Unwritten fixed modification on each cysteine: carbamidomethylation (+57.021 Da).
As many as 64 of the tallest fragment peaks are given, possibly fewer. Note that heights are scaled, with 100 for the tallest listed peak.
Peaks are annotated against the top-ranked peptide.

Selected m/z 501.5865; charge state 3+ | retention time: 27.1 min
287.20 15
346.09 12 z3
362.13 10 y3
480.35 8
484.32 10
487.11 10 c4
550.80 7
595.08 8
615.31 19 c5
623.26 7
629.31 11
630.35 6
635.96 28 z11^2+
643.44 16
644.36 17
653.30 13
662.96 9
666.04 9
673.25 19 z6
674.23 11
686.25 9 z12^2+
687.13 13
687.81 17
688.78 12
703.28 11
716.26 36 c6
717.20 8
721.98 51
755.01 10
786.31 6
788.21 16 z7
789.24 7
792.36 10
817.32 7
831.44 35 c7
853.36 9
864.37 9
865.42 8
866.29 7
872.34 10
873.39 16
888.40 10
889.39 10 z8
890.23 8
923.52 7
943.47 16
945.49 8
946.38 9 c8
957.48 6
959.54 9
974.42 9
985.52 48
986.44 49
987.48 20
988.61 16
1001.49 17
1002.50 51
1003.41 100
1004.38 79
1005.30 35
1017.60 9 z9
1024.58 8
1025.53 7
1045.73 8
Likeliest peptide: DTRPQTDDVLNTK [very strong]
Monoisotopic mass: 1501.7372 Da; Precursor mass error: +0.3 ppm; Explained intensity: 20%; Protein: ATP-dependent RNA helicase DHH1 (DHH1, P39517); Organism: Saccharomyces cerevisiae; Neutral mass: 1501.738 Da; Stretches of unproven order: R3-P4, V9-L10, N11-K13

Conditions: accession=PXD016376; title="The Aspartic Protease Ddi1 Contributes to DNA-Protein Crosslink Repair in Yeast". In terms of species, the sample is from Saccharomyces cerevisiae. The sample: material: chromatin fraction. Proteolytic enzyme: trypsin. Note that the data were acquired on Orbitrap Fusion with EThcD fragmentation. Expect fragment mass errors of up to 0.5 m/z.